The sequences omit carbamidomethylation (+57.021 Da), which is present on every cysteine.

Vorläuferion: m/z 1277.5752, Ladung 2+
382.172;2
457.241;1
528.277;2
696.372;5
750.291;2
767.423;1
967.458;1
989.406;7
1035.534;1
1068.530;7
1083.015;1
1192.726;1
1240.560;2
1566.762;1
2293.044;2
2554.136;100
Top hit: KAGEAAPAAAETPAEEAPAAETEEGEG
Probability: 0.90
Chemical formula: C105H164N28O46; Calculated mass: 2553.1354 Da; Mass error: +0.2 ppm; Matched intensity: 91%; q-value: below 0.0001; Precursor neutral mass: 2553.136 Da; Order taken from the database: K1-A5, P7-A8, A9-T12, P13-A17, P18-E21, T22-E24, G25-G27
Peak labels:
ion	m/z
precursor	2554.136
b(12)	1068.530
y(10)	989.406
b(8)	696.372
b(24)	2293.044
b(6)	528.277
b(21)++	967.458
b(5)	457.241

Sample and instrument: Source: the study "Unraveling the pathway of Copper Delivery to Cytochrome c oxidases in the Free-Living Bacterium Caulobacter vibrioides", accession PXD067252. Material from Caulobacter vibrioides NA1000 was analysed. The digestion used trypsin. The mass spectrometer used for acquisition was timsTOF Pro.